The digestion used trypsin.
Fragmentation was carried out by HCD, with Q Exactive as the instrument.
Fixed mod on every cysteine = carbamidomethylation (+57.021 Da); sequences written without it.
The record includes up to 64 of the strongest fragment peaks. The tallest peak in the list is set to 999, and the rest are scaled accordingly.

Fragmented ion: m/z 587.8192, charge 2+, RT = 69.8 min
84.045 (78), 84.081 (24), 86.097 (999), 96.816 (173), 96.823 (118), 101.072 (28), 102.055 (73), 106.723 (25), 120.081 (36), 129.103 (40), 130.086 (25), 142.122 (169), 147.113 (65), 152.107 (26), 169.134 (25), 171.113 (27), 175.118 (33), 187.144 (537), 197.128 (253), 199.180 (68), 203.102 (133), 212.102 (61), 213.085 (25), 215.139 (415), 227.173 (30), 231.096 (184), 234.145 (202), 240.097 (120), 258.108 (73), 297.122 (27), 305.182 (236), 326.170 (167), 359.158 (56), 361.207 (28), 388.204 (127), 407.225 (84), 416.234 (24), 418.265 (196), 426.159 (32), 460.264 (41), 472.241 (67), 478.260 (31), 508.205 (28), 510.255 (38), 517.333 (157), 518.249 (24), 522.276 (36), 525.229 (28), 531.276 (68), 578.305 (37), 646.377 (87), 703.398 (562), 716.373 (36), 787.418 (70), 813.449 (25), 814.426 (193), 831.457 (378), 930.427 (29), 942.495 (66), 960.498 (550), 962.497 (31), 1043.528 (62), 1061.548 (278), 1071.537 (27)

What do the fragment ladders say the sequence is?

The precursor ion (m/z 587.8192, charge 2+) has a neutral mass of 1173.624 Da.

Series: y; read from: C-terminus; start: water plus a proton (19.018):
y1 147.113: +128.095 = K
y2 234.145: +87.032 = S
y3 305.182: +71.037 = A
y4 418.265: +113.083 = L/I
y5 517.333: +99.068 = V
y6 646.377: +129.044 = E
y7 703.398: +57.021 = G
y8 831.457: +128.059 = Q
y9 960.498: +129.041 = E
y10 1061.548: +101.050 = T
Going from the last y ion to the whole peptide (MH+): 113.08 = L/I

The b series goes from the N-terminus, and its starting value is a proton (1.007):
b2 215.139: +214.132 = tentatively L/I + T, order unknown
b4 472.241: +257.102 = tentatively A + W, or C(+57.02) + P, or E + Q, order unknown

The matched peptide is ITEQGEVLASK, calculated mass 1173.624 Da. Note that the steps do not separate L from I.

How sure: 0.99
Peak labels:
86.097 imm(L/I)
703.398 y7
960.498 y9
187.144 a2
215.139 b2
831.457 y8
1061.548 y10
197.128 b2-H2O
305.182 y3
234.145 y2
418.265 y4
814.426 y8-NH3
231.096 int TE
326.170 b3-H2O
517.333 y5
203.102 int TE-CO
240.097 int EQ-H2O
646.377 y6
407.225 y8-H2O^2
84.045 imm(E-H2O)
258.108 int EQ
102.055 imm(E)
531.276 y10^2
472.241 b4
942.495 y9-H2O
147.113 y1
1043.528 y10-H2O
359.158 int TEQ
129.103 y1-H2O
522.276 y10-H2O^2
101.072 imm(Q)
130.086 y1-NH3
813.449 y8-H2O
213.085 int TE-H2O
84.081 imm(K-NH3)
416.234 y8^2